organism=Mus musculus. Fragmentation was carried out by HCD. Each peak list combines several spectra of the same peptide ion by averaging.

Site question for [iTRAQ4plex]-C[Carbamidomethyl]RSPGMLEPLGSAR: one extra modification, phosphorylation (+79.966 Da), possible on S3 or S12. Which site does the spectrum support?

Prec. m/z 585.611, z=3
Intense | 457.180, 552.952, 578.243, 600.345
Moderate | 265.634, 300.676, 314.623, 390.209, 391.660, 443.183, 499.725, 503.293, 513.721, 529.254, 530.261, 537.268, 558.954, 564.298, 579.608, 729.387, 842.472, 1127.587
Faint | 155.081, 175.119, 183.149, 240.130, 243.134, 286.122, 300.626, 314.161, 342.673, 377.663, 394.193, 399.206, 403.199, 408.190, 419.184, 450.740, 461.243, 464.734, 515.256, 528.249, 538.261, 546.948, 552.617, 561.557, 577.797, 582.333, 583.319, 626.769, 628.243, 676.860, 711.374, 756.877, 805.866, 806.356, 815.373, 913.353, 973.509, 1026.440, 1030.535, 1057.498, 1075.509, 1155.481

The site is S3, that is, [iTRAQ4plex]-C[Carbamidomethyl]RS[Phospho]PGMLEPLGSAR. A fit to b6++ at 457.180, b8++ at 578.243 and y6 at 600.345 is obtained with S3 and not with S12.

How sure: very strong, 99%
Labelled peaks:
175.119 → y1
390.209 → y4
503.293 → y5
600.345 → y6
300.676 → y6++
729.387 → y7
842.472 → y8
973.509 → y9
1030.535 → y10
1127.587 → y11
564.298 → y11++
461.243 → b2
628.243 → b3
314.623 → b3++
391.660 → b5++
913.353 → b6
457.180 → b6++
1026.440 → b7
513.721 → b7++
1155.481 → b8
578.243 → b8++
626.769 → b9++
582.333 → y6-H2O
583.319 → y6-NH3
711.374 → y7-H2O
676.860 → y13-H3PO4++
530.261 → b3-H3PO4
265.634 → b3-H3PO4++
314.161 → b4-H3PO4++
342.673 → b5-H3PO4++
815.373 → b6-H3PO4
408.190 → b6-H3PO4++
464.734 → b7-H3PO4++
1057.498 → b8-H3PO4
529.254 → b8-H3PO4++
552.952 → prec-H3PO4+++
579.608 → prec-H2O+++
155.081 → int(PG)
243.134 → int(LE)
286.122 → int(PGM)
399.206 → int(PGML)
528.249 → int(PGMLE)